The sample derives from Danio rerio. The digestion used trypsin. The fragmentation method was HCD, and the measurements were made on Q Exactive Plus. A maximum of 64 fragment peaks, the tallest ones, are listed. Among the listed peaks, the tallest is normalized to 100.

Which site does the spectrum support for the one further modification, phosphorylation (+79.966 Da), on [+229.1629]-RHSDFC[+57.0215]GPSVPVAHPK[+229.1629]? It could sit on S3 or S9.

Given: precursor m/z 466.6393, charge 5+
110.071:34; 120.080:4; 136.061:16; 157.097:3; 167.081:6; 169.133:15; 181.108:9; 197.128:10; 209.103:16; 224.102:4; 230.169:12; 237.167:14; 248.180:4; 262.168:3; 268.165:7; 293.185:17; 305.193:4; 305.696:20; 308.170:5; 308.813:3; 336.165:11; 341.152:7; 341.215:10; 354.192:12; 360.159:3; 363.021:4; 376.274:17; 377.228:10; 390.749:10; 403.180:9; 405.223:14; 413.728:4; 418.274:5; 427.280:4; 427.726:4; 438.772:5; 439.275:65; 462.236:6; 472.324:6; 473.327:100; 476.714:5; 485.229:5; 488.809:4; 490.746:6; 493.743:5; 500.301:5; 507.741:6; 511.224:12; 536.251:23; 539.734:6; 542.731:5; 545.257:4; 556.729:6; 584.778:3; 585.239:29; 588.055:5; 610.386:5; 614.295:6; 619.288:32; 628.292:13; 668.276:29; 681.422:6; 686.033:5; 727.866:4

Fits S3, not S9: b4^2 at 403.180, b6^2 at 556.729 and b7^2 at 585.239. The site of modification is S3; the peptide is [+229.1629]-RHS[+79.9663]DFC[+57.0215]GPSVPVAHPK[+229.1629].

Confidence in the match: 0.99
Fragment assignments: 110.071 = imm. H; 120.080 = imm. F; 169.133 = VP-CO internal; 181.108 = AH-CO internal; 197.128 = VP internal; 209.103 = AH internal; 230.169 = cleaved tag; 237.167 = y2^2; 262.168 = b2^2; 268.165 = PVA internal; 293.185 = y6^3; 305.696 = y3^2; 308.170 = VAH internal; 341.215 = y4^2; 354.192 = b4-H3PO4^2; 376.274 = y1; 390.749 = y5^2; 403.180 = b4^2; 405.223 = PVAH internal; 427.726 = b5-H3PO4^2; 439.275 = y6^2; 473.327 = y2; 476.714 = b5^2; 488.809 = y7^2; 507.741 = b6-H3PO4^2; 536.251 = b7-H3PO4^2; 556.729 = b6^2; 584.778 = b8-H3PO4^2; 585.239 = b7^2; 610.386 = y3; 628.292 = b9-H3PO4^2; 668.276 = b9-H2O^2; 681.422 = y4